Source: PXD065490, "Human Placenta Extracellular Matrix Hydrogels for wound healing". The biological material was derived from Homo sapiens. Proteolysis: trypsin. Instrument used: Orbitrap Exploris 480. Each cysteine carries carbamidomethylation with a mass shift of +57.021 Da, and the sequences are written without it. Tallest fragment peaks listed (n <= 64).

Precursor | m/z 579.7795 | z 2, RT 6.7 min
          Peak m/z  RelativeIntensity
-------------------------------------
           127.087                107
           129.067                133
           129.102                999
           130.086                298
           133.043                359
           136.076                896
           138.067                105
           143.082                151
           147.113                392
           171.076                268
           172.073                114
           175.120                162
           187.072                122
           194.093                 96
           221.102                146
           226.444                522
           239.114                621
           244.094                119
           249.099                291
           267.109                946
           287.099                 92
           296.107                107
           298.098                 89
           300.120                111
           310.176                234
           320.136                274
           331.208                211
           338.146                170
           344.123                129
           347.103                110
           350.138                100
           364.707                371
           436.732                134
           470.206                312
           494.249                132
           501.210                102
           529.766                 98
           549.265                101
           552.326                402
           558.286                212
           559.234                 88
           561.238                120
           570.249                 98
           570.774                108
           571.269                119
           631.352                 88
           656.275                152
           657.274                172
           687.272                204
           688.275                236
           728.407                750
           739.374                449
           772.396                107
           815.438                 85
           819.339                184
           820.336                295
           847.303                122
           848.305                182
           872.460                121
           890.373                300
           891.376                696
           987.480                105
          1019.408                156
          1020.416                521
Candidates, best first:
  [+43.0058]-GADGSPGKDGVR: 80%
  something else: 20%
Neutral mass: 1157.544 Da
Ion assignments:
175.120  y1
331.208  y3
631.352  y6
728.407  y7
364.707  y7(2+)
815.438  y8
872.460  y9
436.732  y9(2+)
987.480  y10
494.249  y10(2+)
529.766  y11(2+)
172.073  b2
287.099  b3
344.123  b4
570.774  prec-18(2+)
571.269  prec-17(2+)